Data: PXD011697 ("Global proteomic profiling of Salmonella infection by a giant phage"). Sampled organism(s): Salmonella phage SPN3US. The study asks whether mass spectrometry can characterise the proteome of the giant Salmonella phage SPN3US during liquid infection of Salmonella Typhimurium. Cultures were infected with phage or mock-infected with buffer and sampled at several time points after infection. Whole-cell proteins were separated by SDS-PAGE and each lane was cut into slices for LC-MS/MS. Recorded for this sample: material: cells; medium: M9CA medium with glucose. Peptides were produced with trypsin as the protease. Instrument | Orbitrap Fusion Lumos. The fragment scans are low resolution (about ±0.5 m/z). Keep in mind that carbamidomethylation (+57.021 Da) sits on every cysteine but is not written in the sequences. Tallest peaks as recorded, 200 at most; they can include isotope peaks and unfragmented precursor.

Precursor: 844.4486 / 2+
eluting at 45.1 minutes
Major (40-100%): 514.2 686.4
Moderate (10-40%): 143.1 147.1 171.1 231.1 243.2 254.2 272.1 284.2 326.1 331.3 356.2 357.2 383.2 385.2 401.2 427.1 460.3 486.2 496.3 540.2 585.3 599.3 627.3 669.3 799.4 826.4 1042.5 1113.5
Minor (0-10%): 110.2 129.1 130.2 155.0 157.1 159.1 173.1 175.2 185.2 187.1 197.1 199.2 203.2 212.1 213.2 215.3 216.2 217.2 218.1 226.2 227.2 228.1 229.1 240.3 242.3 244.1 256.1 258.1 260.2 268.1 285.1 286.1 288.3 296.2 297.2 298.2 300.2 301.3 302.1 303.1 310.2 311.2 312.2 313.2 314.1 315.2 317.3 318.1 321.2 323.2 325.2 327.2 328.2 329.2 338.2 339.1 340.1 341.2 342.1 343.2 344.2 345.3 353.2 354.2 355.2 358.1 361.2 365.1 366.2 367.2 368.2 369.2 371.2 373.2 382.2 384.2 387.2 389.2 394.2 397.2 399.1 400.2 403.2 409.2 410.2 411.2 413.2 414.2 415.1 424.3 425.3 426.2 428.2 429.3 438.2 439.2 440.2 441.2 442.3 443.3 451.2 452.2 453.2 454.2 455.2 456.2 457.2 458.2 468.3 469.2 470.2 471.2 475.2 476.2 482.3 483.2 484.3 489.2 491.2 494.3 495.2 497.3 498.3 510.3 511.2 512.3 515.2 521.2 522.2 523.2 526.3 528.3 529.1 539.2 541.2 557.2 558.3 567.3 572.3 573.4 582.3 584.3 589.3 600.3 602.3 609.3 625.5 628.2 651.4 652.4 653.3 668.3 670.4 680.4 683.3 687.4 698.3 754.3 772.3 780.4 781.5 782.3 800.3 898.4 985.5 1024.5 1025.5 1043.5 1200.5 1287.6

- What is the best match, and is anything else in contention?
  VATESSAGSVLPNNTLK
Match confidence: high

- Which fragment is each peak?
  y(6)	686.4
b(3)	272.1
y(7)	799.4
b(2)	171.1
y(10)	1042.5
a(5)	460.3
b(4)-18	383.2
y(6)-17	669.3
y(2)-17	243.2
b(3)-18	254.2
y(11)	1113.5
b(4)	401.2
a(2)	143.1
y(1)	147.1
y(10)^2	522.2
y(1)-18	129.1
b(5)-18	470.2
y(6)+i	687.4
y(9)	985.5
y(4)	475.2
y(6)-18	668.3
y(7)+i	800.3
y(2)	260.2
y(5)	589.3
y(6)-17+i	670.4
y(3)-18	343.2
y(13)	1287.6
a(4)	373.2
b(4)-18+i	384.2
y(3)	361.2
b(9)-18	772.3
y(7)-18	781.5
y(10)+i	1043.5
y(10)-18	1024.5

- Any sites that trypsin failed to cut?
  No missed cleavages.

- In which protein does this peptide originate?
  Putative virion structural protein 4 (SPN3US_0050, G5DEE3), residues 142 to 158.

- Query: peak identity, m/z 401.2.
  Peak m/z 401.2 -> b(4): the first 4 residues (VATE), charge 1+.

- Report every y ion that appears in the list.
  y1, y2, y3, y4, y5, y6, y7, y9, y10, y11 and y13.